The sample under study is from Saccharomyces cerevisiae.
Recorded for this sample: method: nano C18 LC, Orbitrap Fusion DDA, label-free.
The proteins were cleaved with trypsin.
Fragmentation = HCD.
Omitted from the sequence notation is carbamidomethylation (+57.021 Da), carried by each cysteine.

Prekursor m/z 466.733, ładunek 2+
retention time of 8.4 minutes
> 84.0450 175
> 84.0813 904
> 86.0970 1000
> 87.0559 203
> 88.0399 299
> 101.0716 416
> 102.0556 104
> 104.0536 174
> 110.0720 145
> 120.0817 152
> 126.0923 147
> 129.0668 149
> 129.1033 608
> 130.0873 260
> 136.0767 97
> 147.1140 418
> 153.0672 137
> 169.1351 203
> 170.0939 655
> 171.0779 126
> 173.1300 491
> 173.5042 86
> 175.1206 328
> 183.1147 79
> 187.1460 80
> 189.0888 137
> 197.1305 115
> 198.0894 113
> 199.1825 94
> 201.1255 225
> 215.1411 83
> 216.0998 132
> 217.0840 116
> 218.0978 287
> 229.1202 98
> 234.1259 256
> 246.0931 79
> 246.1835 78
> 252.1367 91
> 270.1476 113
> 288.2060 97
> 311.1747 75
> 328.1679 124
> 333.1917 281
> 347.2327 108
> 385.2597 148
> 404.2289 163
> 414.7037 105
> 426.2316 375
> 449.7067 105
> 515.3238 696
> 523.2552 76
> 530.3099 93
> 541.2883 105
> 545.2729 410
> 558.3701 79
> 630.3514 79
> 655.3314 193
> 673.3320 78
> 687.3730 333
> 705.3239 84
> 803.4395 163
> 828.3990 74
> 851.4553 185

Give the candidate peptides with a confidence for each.
#1 NMGDPATVK (0.99)

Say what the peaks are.
84.0813 immonium K-NH3
515.3238 y(5)
129.1033 y(1)-H2O
147.1140 y(1)
687.3730 y(7)
88.0399 immonium D
218.0978 a(2)
130.0873 y(1)-NH3
201.1255 y(4)-NH3²⁺
87.0559 a(1)
104.0536 immonium M
270.1476 internal PAT
347.2327 y(3)
252.1367 internal PAT-H2O
630.3514 y(6)
246.0931 b(2)
246.1835 y(2)
Probably co-isolated: GASLSEPVNHASAR, 3+, precursor 465.91. Ions: b(2) 129.0668, y(1) 175.1206, b(3) 216.0998, y(3) 333.1917, y(4) 404.2289, y(5) 541.2883, y(6) 655.3314, y(8) 851.4553